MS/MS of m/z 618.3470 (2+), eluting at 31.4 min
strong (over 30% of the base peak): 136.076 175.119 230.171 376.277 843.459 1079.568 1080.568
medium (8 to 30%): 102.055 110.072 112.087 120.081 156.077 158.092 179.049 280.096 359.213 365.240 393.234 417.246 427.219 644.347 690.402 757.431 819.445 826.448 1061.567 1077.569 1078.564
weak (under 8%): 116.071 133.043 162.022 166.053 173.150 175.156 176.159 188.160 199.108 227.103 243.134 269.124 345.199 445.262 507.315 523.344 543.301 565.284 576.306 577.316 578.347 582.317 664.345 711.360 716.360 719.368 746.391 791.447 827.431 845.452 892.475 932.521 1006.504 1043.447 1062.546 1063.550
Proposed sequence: [+229.1629]-YPSLELER 99%
Mods: a TMT 6/10/11-plex tag on the N-terminus
Molecular formula: C53[13C]4H91N12[15N]O17
Calculated monoisotopic mass: 1234.6760 Da
Mass error: +2.8 ppm
Bonds covered: 6 of 7
Protein match: Heterochromatin protein 1-binding protein 3 (HP1BP3, Q5SSJ5)
Protein positions: 191-198
Protein's organism: Homo sapiens
Matched peaks:
- imm(E), 102.055
- imm(R-NH3), 112.087
- imm(Y), 136.076
- y1-NH3+, 158.092
- y1+, 175.119
- tag ion, 230.171
- a1+, 365.240
- b1+, 393.234
- y3+, 417.246
- internal PSLE, 427.219
- b3+, 577.316
- b4+, 690.402
- a5+, 791.447
- b5+, 819.445
- y7+, 843.459
- b6+, 932.521
- b7+, 1061.567

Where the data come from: The biological material was derived from Homo sapiens. Sample conditions: run type: fraction series; material: synovial tissue; mixed groups: rheumatoid arthritis pools and osteoarthritis pools; extract: high pH reversed-phase peptide fraction. For digestion, trypsin was used. Instrument: Q Exactive; fragmentation: HCD.